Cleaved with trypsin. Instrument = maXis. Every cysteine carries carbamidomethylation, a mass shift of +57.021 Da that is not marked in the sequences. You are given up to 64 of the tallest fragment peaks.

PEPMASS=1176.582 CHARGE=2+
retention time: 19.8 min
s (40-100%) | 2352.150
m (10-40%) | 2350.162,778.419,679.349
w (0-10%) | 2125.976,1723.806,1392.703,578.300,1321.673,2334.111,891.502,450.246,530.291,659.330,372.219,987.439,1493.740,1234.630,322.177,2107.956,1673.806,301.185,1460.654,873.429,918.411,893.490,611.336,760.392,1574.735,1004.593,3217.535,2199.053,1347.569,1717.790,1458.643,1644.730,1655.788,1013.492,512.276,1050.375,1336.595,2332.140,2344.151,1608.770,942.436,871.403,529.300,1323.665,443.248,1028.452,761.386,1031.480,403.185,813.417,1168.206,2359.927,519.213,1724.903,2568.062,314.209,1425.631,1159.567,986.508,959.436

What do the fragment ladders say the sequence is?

For the precursor at m/z 1176.582 in charge state 2+, the neutral mass is 2351.149 Da.

Take water plus a proton (19.018) as the start and read the y series from the C-terminus:
y? 450.246: +431.228 = an unassigned stretch
y? 578.300: +128.054 = Q
y? 679.349: +101.049 = T
y? 778.419: +99.070 = V
y? 891.502: +113.083 = L/I
y? 1004.593: +113.091 = L/I
y? 1234.630: +230.037 = a mass that would fit D + D
y? 1321.673: +87.043 = S
y? 1392.703: +71.030 = A
y? 1493.740: +101.037 = T
y? 1608.770: +115.030 = D
y? 1723.806: +115.036 = D
y? 2125.976: +402.170 = an unassigned stretch
The whole peptide (MH+) lies 226.18 above the last y ion, matching a mass that would fit L/I + L/I

From the N-terminus, the b series, with one proton (1.007) as its origin:
b? 314.209: +313.202 = an unassigned stretch
b? 530.291: +216.082 = a gap (could be D + T, or E + S, in either order)
b? 1031.480: +501.189 = an unassigned stretch
b? 1574.735: +543.255 = an unassigned stretch
b? 1673.806: +99.071 = V

The complement of y 2125.976 lies 87.02 from b 314.209: S
The complement of y 1723.806 lies 99.07 from b 530.291: V

Combined: [226.18 Da]S[216.082 Da]VDDTAS[230.037 Da]LLVTQ[431.228 Da]. These steps give only the mass of each gap. Mass does not tell L from I, so L stands for either.

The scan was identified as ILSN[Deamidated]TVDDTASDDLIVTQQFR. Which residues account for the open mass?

226.18: IL, 226.168 by calculation
216.082: N[Deamidated]T, 216.075 by calculation
230.037: DD, 230.054 by calculation
431.228: QFR, 431.228 by calculation
The peptide's calculated mass is 2351.149 Da.

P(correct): 0.90
Ion assignments:
- y(3), 450.25
- y(4), 578.30
- y(5), 679.35
- y(6), 778.42
- y(7), 891.50
- y(8), 1004.59
- y(10), 1234.63
- y(11), 1321.67
- y(12), 1392.70
- y(13), 1493.74
- y(14), 1608.77
- y(15), 1723.81
- y(19), 2125.98
- b(3), 314.21
- b(5), 530.29
- b(10), 1031.48
- b(15), 1574.74
- b(16), 1673.81
- y(6)-NH3, 761.39
- y(19)-H2O, 2107.96
- b(5)-H2O, 512.28
- b(6)-H2O, 611.34
- b(9)-H2O, 942.44
- b(10)-H2O, 1013.49
- b(16)-H2O, 1655.79
- precursor, 2352.15